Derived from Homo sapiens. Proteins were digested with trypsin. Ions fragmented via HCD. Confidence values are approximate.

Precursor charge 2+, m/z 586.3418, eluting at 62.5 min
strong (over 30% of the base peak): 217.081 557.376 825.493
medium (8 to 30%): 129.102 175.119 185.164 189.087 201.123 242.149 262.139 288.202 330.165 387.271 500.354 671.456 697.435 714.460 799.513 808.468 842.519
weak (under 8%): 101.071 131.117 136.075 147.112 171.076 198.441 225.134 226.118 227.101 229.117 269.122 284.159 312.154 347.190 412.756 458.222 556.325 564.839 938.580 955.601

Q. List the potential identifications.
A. TDIQR(+0.98)GLVLR (confident, 99%)

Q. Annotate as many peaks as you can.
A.
- imm. Q, 101.071
- y1+, 175.119
- a2+, 189.087
- internal-DI-CO, 201.123
- b2+, 217.081
- internal-DI, 229.117
- internal-IQ, 242.149
- y2+, 288.202
- b3-H2O+, 312.154
- b3+, 330.165
- y3+, 387.271
- b4+, 458.222
- y4+, 500.354
- y5+, 557.376
- y6-NH3+, 697.435
- y6+, 714.460
- y7-NH3+, 825.493
- y7+, 842.519
- y8-NH3+, 938.580
- y8+, 955.601

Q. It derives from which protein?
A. ATP-dependent 6-phosphofructokinase, liver type (PFKL, P17858), residues 617 to 626.

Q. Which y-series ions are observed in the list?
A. y1, y2, y3, y4, y5, y6, y7 and y8.

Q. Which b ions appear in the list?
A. b2, b3 and b4.